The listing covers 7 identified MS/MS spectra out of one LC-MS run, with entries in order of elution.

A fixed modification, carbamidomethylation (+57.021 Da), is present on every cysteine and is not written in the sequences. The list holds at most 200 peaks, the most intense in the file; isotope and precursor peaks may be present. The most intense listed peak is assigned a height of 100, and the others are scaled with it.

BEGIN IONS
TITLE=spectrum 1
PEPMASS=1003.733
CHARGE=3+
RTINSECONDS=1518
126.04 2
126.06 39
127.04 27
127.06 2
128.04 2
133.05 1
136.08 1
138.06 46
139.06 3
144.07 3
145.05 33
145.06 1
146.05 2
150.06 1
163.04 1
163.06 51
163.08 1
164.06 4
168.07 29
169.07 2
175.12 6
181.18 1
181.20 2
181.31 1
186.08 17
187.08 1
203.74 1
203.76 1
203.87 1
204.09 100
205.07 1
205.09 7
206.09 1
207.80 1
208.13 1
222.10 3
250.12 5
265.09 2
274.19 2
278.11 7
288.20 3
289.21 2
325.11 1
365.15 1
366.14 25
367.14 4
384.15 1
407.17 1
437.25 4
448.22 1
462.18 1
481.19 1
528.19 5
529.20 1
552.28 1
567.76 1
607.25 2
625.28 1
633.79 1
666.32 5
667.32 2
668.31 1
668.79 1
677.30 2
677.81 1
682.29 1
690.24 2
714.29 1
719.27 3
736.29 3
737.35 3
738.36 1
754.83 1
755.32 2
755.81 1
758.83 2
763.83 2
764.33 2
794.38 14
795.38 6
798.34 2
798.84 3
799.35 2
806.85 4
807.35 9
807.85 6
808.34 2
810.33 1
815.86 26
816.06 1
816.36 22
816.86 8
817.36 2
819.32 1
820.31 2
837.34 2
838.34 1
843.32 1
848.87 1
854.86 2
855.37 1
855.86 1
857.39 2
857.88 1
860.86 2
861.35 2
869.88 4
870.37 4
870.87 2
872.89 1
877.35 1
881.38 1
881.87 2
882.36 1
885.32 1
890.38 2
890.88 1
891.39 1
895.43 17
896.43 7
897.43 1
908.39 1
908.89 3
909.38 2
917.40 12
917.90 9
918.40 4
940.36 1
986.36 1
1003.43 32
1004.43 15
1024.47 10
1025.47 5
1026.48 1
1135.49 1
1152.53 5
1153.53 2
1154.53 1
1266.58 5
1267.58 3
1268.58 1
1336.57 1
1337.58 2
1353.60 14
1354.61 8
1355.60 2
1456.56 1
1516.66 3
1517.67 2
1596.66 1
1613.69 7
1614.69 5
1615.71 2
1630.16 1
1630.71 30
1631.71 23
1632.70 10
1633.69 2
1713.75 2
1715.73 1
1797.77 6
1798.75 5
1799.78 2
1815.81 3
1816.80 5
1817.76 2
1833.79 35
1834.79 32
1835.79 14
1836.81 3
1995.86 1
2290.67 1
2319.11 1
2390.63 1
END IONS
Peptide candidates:
1. N(+1378.48)YSNQETGANDYVR, fairly high
Cleavages seen: 13 of 13
Identified fragments: 204.09 -> ox HexNAc, 138.06 -> ox HexNAc fragment, 1833.79 -> Y1+, 1834.79 -> Y1+ iso1, 1630.71 -> Y0+, 168.07 -> ox HexNAc-2H2O, 815.86 -> Y0++, 366.14 -> ox HexHexNAc, 1631.71 -> Y0+ iso1, 816.36 -> Y0++ iso1, 895.43 -> y8+, 186.08 -> ox HexNAc-H2O, 794.38 -> y7+, 1835.79 -> Y1+ iso2, 1353.60 -> y12+, 917.40 -> Y1++, 1024.47 -> y9+, 1632.70 -> Y0+ iso2, 917.90 -> Y1++ iso1, 816.86 -> Y0++ iso2, 1354.61 -> y12+ iso1, 278.11 -> b2+, 205.09 -> ox HexNAc iso1, 896.43 -> y8+ iso1, 795.38 -> y7+ iso1, 175.12 -> y1+, 1266.58 -> y11+, 1025.47 -> y9+ iso1, 528.19 -> ox Hex2HexNAc, 1152.53 -> y10+, 666.32 -> y5+, 250.12 -> a2+, 437.25 -> y3+, 918.40 -> Y1++ iso2, 367.14 -> ox HexHexNAc iso1, 1267.58 -> y11+ iso1, 736.29 -> b6+, 1836.81 -> Y1+ iso3, 144.07 -> ox HexNAc fragment, 139.06 -> ox HexNAc fragment iso1, 719.27 -> b6-NH3+, 1516.66 -> y13+, 737.35 -> y6+, 817.36 -> Y0++ iso3, 1153.53 -> y10+ iso1, 677.30 -> y12++, 607.25 -> b5+, 758.83 -> y13++, 169.07 -> ox HexNAc-2H2O iso1, 667.32 -> y5+ iso1, 1517.67 -> y13+ iso1, 820.31 -> b7-NH3+, 837.34 -> b7+, 274.19 -> y2+, 552.28 -> y4+, 1135.49 -> y10-NH3+, 897.43 -> y8+ iso2, 1336.57 -> y12-NH3+, 529.20 -> ox Hex2HexNAc iso1, 567.76 -> y10-H2O++, 1154.53 -> y10+ iso2, 1026.48 -> y9+ iso2, 365.15 -> b3+, 206.09 -> ox HexNAc iso2, 633.79 -> y11++, 187.08 -> ox HexNAc-H2O iso1, 1268.58 -> y11+ iso2, 838.34 -> b7+ iso1, 819.32 -> b7-H2O+, 738.36 -> y6+ iso1, 677.81 -> y12++ iso1

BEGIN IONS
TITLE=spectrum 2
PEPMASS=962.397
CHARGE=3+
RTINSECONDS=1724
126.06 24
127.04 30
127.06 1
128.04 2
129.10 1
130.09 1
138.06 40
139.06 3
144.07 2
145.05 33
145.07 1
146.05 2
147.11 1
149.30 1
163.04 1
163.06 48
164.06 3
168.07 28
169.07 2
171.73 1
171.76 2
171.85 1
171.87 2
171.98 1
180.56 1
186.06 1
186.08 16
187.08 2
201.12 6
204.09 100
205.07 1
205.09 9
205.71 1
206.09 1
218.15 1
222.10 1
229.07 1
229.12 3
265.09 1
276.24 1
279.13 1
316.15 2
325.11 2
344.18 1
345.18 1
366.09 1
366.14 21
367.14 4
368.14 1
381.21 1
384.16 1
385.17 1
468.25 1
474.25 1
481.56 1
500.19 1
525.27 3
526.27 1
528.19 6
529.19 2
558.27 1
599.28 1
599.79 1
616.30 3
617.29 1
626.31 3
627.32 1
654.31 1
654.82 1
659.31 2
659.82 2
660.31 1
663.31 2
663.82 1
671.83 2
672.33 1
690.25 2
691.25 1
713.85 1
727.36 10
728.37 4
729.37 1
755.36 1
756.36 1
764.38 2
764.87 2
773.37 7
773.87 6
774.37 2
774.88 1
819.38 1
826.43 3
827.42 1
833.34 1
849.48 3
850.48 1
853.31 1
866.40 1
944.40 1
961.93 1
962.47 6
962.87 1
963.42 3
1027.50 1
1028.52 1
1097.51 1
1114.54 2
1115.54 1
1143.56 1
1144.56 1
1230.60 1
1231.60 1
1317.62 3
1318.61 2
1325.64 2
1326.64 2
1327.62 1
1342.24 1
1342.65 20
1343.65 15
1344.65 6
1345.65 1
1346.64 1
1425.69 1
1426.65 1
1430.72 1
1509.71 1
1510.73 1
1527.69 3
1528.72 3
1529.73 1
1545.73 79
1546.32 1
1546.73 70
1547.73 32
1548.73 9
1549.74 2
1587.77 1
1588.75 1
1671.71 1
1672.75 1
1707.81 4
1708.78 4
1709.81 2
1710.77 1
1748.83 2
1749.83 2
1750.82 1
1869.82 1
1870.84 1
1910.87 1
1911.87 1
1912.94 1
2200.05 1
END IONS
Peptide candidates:
1. DLSSN(+1540.53)VTTGSYAK at M+2, fairly high
Cleavages seen: 9 of 12
Identified fragments: 204.09 -> ox HexNAc, 1545.73 -> Y1+, 1546.73 -> Y1+ iso1, 138.06 -> ox HexNAc fragment, 1547.73 -> Y1+ iso2, 168.07 -> ox HexNAc-2H2O, 366.14 -> ox HexHexNAc, 1342.65 -> Y0+, 186.08 -> ox HexNAc-H2O, 1343.65 -> Y0+ iso1, 727.36 -> y7+, 205.09 -> ox HexNAc iso1, 1548.73 -> Y1+ iso3, 773.37 -> Y1++, 201.12 -> a2+, 1344.65 -> Y0+ iso2, 528.19 -> ox Hex2HexNAc, 773.87 -> Y1++ iso1, 728.37 -> y7+ iso1, 367.14 -> ox HexHexNAc iso1, 229.12 -> b2+, 626.31 -> y6+, 139.06 -> ox HexNAc fragment iso1, 616.30 -> b6+, 525.27 -> y5+, 826.43 -> y8+, 144.07 -> ox HexNAc fragment, 169.07 -> ox HexNAc-2H2O iso1, 316.15 -> b3+, 1114.54 -> y11+, 774.37 -> Y1++ iso2, 671.83 -> Y0++, 187.08 -> ox HexNAc-H2O iso1, 529.19 -> ox Hex2HexNAc iso1, 1097.51 -> y11-NH3+, 1345.65 -> Y0+ iso3, 1911.87 -> Y3+ iso1, 381.21 -> y3+, 627.32 -> y6+ iso1, 1115.54 -> y11+ iso1, 672.33 -> Y0++ iso1, 218.15 -> y2+, 1910.87 -> Y3+, 147.11 -> y1+, 526.27 -> y5+ iso1, 774.88 -> Y1++ iso3, 206.09 -> ox HexNAc iso2, 729.37 -> y7+ iso2, 129.10 -> y1-H2O+

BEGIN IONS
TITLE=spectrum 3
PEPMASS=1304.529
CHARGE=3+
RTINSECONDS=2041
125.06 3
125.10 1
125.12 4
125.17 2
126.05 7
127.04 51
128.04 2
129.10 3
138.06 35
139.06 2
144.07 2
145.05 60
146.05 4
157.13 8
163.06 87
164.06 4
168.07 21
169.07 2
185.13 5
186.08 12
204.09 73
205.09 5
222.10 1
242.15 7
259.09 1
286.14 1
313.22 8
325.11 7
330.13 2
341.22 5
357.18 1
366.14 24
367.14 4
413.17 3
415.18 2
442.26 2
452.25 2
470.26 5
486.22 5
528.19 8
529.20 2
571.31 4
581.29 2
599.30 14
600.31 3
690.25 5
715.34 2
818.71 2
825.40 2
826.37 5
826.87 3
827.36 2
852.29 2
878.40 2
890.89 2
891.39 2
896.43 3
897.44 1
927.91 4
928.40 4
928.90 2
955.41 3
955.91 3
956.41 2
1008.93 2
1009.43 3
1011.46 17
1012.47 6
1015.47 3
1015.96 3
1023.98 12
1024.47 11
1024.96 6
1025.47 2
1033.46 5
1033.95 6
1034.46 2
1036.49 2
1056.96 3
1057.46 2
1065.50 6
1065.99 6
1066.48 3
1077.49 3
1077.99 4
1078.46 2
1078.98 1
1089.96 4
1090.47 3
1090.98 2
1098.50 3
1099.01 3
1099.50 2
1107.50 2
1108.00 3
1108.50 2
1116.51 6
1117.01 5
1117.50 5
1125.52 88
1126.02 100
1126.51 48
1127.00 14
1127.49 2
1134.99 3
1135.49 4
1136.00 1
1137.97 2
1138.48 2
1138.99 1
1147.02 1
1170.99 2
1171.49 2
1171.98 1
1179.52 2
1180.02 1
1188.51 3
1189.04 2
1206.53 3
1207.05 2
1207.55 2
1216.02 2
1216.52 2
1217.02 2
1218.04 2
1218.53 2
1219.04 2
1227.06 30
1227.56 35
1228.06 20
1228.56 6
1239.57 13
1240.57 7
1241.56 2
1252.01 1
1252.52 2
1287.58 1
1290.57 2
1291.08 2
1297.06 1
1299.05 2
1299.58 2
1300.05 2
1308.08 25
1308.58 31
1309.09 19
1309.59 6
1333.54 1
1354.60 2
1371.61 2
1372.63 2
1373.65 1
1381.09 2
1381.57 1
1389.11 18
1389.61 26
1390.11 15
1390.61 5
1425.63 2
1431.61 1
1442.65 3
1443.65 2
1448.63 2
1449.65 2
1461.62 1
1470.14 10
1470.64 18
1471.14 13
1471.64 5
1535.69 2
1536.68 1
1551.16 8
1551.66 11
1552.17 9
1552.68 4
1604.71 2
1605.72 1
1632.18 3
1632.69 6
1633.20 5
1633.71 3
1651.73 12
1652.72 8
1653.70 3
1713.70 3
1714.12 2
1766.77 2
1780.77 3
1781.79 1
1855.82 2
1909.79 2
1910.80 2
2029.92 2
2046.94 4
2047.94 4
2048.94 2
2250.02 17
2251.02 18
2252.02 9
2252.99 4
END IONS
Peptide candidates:
1. AIGVEEPEADPTYYHNN(+1864.63)K, fairly high
Cleavages seen: 10 of 17
Identified fragments: 1126.02 -> Y1++ iso1, 1125.52 -> Y1++, 204.09 -> ox HexNAc, 1227.56 -> Y2++ iso1, 138.06 -> ox HexNAc fragment, 1308.58 -> Y3++ iso1, 1227.06 -> Y2++, 1389.61 -> Y4++ iso1, 1308.08 -> Y3++, 366.14 -> ox HexHexNAc, 168.07 -> ox HexNAc-2H2O, 1228.06 -> Y2++ iso2, 1309.09 -> Y3++ iso2, 2251.02 -> Y1+ iso1, 1470.64 -> Y5++ iso1, 1389.11 -> Y4++, 2250.02 -> Y1+, 1011.46 -> b10+, 1390.11 -> Y4++ iso2, 599.30 -> b6+, 1471.14 -> Y5++ iso2, 1023.98 -> Y0++, 186.08 -> ox HexNAc-H2O, 1024.47 -> Y0++ iso1, 1470.14 -> Y5++, 2252.02 -> Y1+ iso2, 157.13 -> a2+, 528.19 -> ox Hex2HexNAc, 313.22 -> a4+, 242.15 -> b3+, 1309.59 -> Y3++ iso3, 1012.47 -> b10+ iso1, 1228.56 -> Y2++ iso3, 1471.64 -> Y5++ iso3, 1390.61 -> Y4++ iso3, 185.13 -> b2+, 341.22 -> b4+, 205.09 -> ox HexNAc iso1, 470.26 -> b5+, 571.31 -> a6+, 367.14 -> ox HexHexNAc iso1, 2046.94 -> Y0+, 2047.94 -> Y0+ iso1, 896.43 -> b9+, 413.17 -> PEAD internal, 129.10 -> y1-H2O+, 600.31 -> b6+ iso1, 1372.63 -> b13+, 1448.63 -> y12+, 581.29 -> b6-H2O+, 825.40 -> b8+, 139.06 -> ox HexNAc fragment iso1, 1036.49 -> y8+, 2048.94 -> Y0+ iso2, 144.07 -> ox HexNAc fragment, 529.20 -> ox Hex2HexNAc iso1, 442.26 -> a5+, 1535.69 -> b14+, 169.07 -> ox HexNAc-2H2O iso1, 415.18 -> GVEE internal, 452.25 -> b5-H2O+, 259.09 -> EE internal, 286.14 -> GVE internal, 897.44 -> b9+ iso1

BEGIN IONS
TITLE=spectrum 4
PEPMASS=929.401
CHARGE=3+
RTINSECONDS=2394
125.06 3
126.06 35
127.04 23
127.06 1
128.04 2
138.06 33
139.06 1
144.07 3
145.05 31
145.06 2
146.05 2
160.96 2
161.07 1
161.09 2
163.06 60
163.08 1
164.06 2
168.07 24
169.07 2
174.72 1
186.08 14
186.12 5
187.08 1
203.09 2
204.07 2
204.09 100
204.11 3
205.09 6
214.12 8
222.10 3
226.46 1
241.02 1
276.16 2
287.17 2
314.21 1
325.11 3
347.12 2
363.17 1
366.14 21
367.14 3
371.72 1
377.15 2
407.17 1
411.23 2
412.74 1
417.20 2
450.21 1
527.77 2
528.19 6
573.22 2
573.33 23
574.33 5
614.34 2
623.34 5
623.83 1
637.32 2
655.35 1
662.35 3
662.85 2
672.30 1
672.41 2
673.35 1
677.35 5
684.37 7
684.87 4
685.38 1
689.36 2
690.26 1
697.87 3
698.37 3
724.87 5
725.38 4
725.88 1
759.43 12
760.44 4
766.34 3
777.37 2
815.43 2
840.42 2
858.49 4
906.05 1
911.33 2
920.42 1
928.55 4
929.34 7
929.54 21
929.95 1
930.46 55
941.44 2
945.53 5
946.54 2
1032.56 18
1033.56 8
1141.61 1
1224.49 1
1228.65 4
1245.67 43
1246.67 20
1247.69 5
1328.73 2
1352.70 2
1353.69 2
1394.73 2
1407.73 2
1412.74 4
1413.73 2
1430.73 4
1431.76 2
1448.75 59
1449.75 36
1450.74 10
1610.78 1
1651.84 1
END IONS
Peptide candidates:
1. N(+1540.53)VSSVSVPSLEK, fairly high
Cleavages seen: 6 of 11
Identified fragments: 204.09 -> ox HexNAc, 1448.75 -> Y1+, 1245.67 -> Y0+, 1449.75 -> Y1+ iso1, 138.06 -> ox HexNAc fragment, 168.07 -> ox HexNAc-2H2O, 573.33 -> y5+, 366.14 -> ox HexHexNAc, 1246.67 -> Y0+ iso1, 1032.56 -> y10+, 186.08 -> ox HexNAc-H2O, 759.43 -> y7+, 1450.74 -> Y1+ iso2, 214.12 -> b2+, 1033.56 -> y10+ iso1, 205.09 -> ox HexNAc iso1, 528.19 -> ox Hex2HexNAc, 945.53 -> y9+, 623.34 -> Y0++, 574.33 -> y5+ iso1, 724.87 -> Y1++, 186.12 -> a2+, 760.44 -> y7+ iso1, 858.49 -> y8+, 144.07 -> ox HexNAc fragment, 367.14 -> ox HexHexNAc iso1, 946.54 -> y9+ iso1, 276.16 -> y2+, 840.42 -> b9-NH3+, 287.17 -> y5++, 169.07 -> ox HexNAc-2H2O iso1, 673.35 -> b7+, 187.08 -> ox HexNAc-H2O iso1, 655.35 -> b7-H2O+, 1651.84 -> Y2+, 139.06 -> ox HexNAc fragment iso1

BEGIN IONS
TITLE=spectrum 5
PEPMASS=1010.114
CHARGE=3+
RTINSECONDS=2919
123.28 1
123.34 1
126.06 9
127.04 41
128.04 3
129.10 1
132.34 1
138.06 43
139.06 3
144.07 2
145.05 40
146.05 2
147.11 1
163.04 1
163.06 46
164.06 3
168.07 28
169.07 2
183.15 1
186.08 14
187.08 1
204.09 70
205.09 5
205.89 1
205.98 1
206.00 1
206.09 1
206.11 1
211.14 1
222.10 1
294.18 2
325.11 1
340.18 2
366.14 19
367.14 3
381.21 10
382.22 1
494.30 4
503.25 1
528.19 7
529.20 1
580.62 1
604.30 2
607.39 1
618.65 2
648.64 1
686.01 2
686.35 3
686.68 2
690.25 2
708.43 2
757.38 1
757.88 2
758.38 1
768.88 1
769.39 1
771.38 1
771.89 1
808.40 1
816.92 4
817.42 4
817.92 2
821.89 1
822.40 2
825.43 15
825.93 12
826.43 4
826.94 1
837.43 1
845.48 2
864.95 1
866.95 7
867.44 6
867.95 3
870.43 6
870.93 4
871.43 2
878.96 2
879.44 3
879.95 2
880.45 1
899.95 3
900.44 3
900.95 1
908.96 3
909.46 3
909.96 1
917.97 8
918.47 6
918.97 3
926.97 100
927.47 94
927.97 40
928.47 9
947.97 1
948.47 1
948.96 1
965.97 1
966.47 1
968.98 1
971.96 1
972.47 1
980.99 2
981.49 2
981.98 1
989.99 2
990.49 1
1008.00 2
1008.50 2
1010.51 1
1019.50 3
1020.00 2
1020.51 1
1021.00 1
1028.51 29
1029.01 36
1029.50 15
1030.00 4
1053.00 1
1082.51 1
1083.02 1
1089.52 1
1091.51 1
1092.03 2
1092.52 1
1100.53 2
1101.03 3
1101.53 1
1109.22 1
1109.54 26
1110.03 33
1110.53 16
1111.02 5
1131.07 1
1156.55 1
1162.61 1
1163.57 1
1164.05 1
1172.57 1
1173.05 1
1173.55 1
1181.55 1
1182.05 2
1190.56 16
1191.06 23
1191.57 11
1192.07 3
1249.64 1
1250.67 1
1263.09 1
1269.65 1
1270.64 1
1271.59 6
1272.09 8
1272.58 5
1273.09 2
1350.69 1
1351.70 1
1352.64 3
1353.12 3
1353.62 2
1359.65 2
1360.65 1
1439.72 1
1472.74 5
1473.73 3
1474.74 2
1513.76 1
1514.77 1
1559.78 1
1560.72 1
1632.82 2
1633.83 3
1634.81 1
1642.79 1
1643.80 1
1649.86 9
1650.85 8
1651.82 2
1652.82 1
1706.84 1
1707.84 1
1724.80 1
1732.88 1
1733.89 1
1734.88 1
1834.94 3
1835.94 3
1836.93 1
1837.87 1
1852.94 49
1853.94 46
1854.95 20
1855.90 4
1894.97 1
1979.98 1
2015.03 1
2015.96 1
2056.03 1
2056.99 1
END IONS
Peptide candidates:
1. LPEYTSN(+1378.48)HTLISFK, fairly high
Cleavages seen: 12 of 13
Identified fragments: 926.97 -> Y1++, 927.47 -> Y1++ iso1, 204.09 -> ox HexNAc, 1852.94 -> Y1+, 1853.94 -> Y1+ iso1, 138.06 -> ox HexNAc fragment, 927.97 -> Y1++ iso2, 1029.01 -> Y2++ iso1, 1028.51 -> Y2++, 168.07 -> ox HexNAc-2H2O, 1109.54 -> Y3++, 1191.06 -> Y4++ iso1, 1854.95 -> Y1+ iso2, 366.14 -> ox HexHexNAc, 1190.56 -> Y4++, 1029.50 -> Y2++ iso2, 825.43 -> Y0++, 186.08 -> ox HexNAc-H2O, 825.93 -> Y0++ iso1, 1191.57 -> Y4++ iso2, 381.21 -> y3+, 928.47 -> Y1++ iso3, 1649.86 -> Y0+, 1272.09 -> Y5++ iso1, 528.19 -> ox Hex2HexNAc, 1271.59 -> Y5++, 205.09 -> ox HexNAc iso1, 1030.00 -> Y2++ iso3, 494.30 -> y4+, 826.43 -> Y0++ iso2, 367.14 -> ox HexHexNAc iso1, 1192.07 -> Y4++ iso3, 686.35 -> Y2+++ iso1, 139.06 -> ox HexNAc fragment iso1, 144.07 -> ox HexNAc fragment, 686.68 -> Y2+++ iso2, 340.18 -> b3+, 294.18 -> y2+, 169.07 -> ox HexNAc-2H2O iso1, 845.48 -> y7+, 686.01 -> Y2+++, 708.43 -> y6+, 604.30 -> b5+, 382.22 -> y3+ iso1, 147.11 -> y1+, 529.20 -> ox Hex2HexNAc iso1, 211.14 -> b2+, 607.39 -> y5+, 503.25 -> b4+, 1269.65 -> b11+, 2056.03 -> Y2+, 183.15 -> a2+, 768.88 -> y13++, 187.08 -> ox HexNAc-H2O iso1, 129.10 -> y1-H2O+

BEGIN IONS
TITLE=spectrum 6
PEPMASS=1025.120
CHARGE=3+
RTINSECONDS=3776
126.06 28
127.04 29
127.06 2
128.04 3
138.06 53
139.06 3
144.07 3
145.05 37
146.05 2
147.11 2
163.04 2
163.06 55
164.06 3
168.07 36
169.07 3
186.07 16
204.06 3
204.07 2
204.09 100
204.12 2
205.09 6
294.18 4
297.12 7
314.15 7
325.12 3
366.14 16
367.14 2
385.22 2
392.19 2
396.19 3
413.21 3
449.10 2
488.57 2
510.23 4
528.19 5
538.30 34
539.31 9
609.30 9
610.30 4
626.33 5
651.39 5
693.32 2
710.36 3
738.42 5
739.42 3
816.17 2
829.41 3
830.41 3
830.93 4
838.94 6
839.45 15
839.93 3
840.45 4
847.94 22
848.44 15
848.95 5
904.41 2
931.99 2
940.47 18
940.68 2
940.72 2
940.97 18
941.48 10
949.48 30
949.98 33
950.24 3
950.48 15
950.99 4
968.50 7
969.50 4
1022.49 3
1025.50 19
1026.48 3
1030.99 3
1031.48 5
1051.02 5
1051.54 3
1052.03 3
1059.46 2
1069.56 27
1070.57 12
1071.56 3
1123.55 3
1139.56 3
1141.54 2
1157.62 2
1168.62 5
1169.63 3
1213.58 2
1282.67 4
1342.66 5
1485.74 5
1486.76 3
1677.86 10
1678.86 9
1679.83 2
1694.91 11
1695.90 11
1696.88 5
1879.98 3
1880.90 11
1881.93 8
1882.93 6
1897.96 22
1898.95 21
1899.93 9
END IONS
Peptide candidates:
1. QGQVN(+1378.48)VTETSLPFFK, fairly high
Cleavages seen: 11 of 14
Identified fragments: 204.09 -> ox HexNAc, 138.06 -> ox HexNAc fragment, 168.07 -> ox HexNAc-2H2O, 538.30 -> y4+, 949.98 -> Y1++ iso1, 949.48 -> Y1++, 1069.56 -> y9+, 1897.96 -> Y1+, 847.94 -> Y0++, 1898.95 -> Y1+ iso1, 366.14 -> ox HexHexNAc, 186.07 -> ox HexNAc-H2O, 848.44 -> Y0++ iso1, 950.48 -> Y1++ iso2, 839.45 -> y7+, 1070.57 -> y9+ iso1, 609.30 -> b6-NH3+, 539.31 -> y4+ iso1, 314.15 -> b3+, 297.12 -> b3-NH3+, 968.50 -> y8+, 205.09 -> ox HexNAc iso1, 848.95 -> Y0++ iso2, 1051.02 -> Y2++, 1168.62 -> y10+, 738.42 -> y6+, 528.19 -> ox Hex2HexNAc, 626.33 -> b6+, 651.39 -> y5+, 969.50 -> y8+ iso1, 510.23 -> b5-NH3+, 294.18 -> y2+, 950.99 -> Y1++ iso3, 1282.67 -> y11+, 840.45 -> y7+ iso1, 610.30 -> b6-NH3+ iso1, 1051.54 -> y9-H2O+, 413.21 -> b4+, 739.42 -> y6+ iso1, 1139.56 -> b11-H2O+, 396.19 -> b4-NH3+, 144.07 -> ox HexNAc fragment, 710.36 -> b7-NH3+, 139.06 -> ox HexNAc fragment iso1, 1071.56 -> y9+ iso2, 169.07 -> ox HexNAc-2H2O iso1, 1169.63 -> y10+ iso1, 147.11 -> y1+, 367.14 -> ox HexHexNAc iso1

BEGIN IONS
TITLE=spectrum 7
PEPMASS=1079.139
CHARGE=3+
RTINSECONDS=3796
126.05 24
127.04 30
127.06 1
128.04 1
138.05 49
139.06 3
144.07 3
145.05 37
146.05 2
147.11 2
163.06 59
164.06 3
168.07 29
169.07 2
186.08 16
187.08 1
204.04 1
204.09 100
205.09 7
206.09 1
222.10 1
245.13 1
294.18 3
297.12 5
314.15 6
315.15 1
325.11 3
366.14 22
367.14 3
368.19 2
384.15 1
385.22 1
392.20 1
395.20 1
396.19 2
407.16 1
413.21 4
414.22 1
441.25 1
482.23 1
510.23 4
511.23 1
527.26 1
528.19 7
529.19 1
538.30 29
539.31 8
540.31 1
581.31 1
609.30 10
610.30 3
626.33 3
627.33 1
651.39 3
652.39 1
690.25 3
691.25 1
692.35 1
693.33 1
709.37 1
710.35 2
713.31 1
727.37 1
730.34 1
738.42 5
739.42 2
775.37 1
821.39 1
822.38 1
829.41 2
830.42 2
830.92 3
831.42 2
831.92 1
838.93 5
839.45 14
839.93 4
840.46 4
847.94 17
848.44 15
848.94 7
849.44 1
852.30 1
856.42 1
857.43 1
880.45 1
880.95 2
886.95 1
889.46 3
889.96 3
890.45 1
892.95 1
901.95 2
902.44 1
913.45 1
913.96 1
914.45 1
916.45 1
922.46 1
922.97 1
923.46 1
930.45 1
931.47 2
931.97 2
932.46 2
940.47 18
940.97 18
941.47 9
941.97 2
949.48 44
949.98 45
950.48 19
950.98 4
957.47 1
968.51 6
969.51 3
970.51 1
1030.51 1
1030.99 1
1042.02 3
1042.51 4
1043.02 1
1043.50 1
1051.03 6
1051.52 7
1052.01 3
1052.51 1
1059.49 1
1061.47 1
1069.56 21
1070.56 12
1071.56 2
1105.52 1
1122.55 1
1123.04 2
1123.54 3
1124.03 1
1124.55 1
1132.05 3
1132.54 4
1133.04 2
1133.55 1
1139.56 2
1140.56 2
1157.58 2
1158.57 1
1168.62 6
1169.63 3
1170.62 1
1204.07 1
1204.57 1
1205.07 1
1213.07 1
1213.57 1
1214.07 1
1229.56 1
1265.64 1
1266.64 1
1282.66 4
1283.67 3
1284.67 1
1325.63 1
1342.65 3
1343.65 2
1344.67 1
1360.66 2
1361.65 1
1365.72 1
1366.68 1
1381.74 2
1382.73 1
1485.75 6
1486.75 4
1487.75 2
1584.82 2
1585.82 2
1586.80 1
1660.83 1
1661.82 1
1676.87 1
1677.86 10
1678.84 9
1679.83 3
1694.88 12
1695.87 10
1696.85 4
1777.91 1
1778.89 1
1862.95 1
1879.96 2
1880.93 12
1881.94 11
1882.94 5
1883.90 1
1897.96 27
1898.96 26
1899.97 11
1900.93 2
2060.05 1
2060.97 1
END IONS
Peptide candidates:
1. QGQVN(+1540.53)VTETSLPFFK, fairly high
Cleavages seen: 11 of 14
Identified fragments: 204.09 -> ox HexNAc, 138.05 -> ox HexNAc fragment, 949.98 -> Y1++ iso1, 949.48 -> Y1++, 538.30 -> y4+, 168.07 -> ox HexNAc-2H2O, 1897.96 -> Y1+, 1898.96 -> Y1+ iso1, 366.14 -> ox HexHexNAc, 1069.56 -> y9+, 950.48 -> Y1++ iso2, 847.94 -> Y0++, 186.08 -> ox HexNAc-H2O, 848.44 -> Y0++ iso1, 1694.88 -> Y0+, 1070.56 -> y9+ iso1, 1899.97 -> Y1+ iso2, 609.30 -> b6-NH3+, 539.31 -> y4+ iso1, 1051.52 -> Y2++ iso1, 848.94 -> Y0++ iso2, 205.09 -> ox HexNAc iso1, 528.19 -> ox Hex2HexNAc, 968.51 -> y8+, 1051.03 -> Y2++, 314.15 -> b3+, 1168.62 -> y10+, 738.42 -> y6+, 297.12 -> b3-NH3+, 1282.66 -> y11+, 950.98 -> Y1++ iso3, 510.23 -> b5-NH3+, 413.21 -> b4+, 1169.63 -> y10+ iso1, 294.18 -> y2+, 626.33 -> b6+, 144.07 -> ox HexNAc fragment, 1132.05 -> Y3++, 651.39 -> y5+, 610.30 -> b6-NH3+ iso1, 969.51 -> y8+ iso1, 367.14 -> ox HexHexNAc iso1, 139.06 -> ox HexNAc fragment iso1, 1283.67 -> y11+ iso1, 1071.56 -> y9+ iso2, 147.11 -> y1+, 1157.58 -> b11+, 396.19 -> b4-NH3+, 169.07 -> ox HexNAc-2H2O iso1, 1139.56 -> b11-H2O+, 739.42 -> y6+ iso1, 1381.74 -> y12+, 710.35 -> b7-NH3+, 529.19 -> ox Hex2HexNAc iso1, 1158.57 -> b11+ iso1, 441.25 -> y3+, 1382.73 -> y12+ iso1, 627.33 -> b6+ iso1, 849.44 -> Y0++ iso3, 527.26 -> b5+, 652.39 -> y5+ iso1, 187.08 -> ox HexNAc-H2O iso1, 540.31 -> y4+ iso2, 511.23 -> b5-NH3+ iso1, 1284.67 -> y11+ iso2, 385.22 -> a4+, 392.20 -> PFF internal, 245.13 -> PF internal, 970.51 -> y8+ iso2, 315.15 -> b3+ iso1, 206.09 -> ox HexNAc iso2, 414.22 -> b4+ iso1

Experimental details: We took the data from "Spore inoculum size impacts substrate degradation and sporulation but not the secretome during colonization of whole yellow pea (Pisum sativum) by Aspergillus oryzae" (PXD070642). Species listed for the study: Lathyrus oleraceus and Aspergillus oryzae RIB40. Sample conditions: material: aqueous extract of colonized pea; time: 7 days; medium: whole yellow pea (solid-state fermentation). Proteins were proteolysed with trypsin. MS instrument: Orbitrap Exploris 480.